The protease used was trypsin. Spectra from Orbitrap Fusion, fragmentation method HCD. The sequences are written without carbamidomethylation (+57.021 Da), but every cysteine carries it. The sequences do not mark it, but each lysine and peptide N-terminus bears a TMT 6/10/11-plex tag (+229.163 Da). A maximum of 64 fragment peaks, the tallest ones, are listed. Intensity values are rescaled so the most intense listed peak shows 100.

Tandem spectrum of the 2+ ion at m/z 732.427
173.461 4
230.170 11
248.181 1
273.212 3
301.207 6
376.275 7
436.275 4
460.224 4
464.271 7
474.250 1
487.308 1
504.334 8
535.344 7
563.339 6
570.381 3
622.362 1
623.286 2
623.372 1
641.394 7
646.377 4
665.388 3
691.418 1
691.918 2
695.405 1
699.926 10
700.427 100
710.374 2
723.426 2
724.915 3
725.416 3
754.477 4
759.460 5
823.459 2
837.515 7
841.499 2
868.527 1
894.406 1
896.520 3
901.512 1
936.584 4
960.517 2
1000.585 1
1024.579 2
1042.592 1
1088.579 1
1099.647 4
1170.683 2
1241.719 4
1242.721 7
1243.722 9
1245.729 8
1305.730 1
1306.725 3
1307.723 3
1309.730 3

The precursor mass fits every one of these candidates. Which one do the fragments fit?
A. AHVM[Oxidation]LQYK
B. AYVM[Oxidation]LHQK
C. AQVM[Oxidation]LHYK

B.

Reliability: confident, 99%
Assignments: intact tag (230.170); a1 (273.212); b1 (301.207); y1 (376.275); a2 (436.275); b2 (464.271); y2-NH3 (487.308); y2 (504.334); a3 (535.344); b3 (563.339); y3 (641.394); b4-CH4SO (646.377); precursor-CH4SO^2+ (700.427); b4 (710.374); precursor-H2O^2+ (723.426); y4 (754.477); b5-CH4SO (759.460); b5 (823.459); y5-CH4SO (837.515); b6-CH4SO (896.520); y5 (901.512); y6-CH4SO (936.584); b6 (960.517); y6 (1000.585); b7-CH4SO (1024.579); b7 (1088.579); y7-CH4SO (1099.647)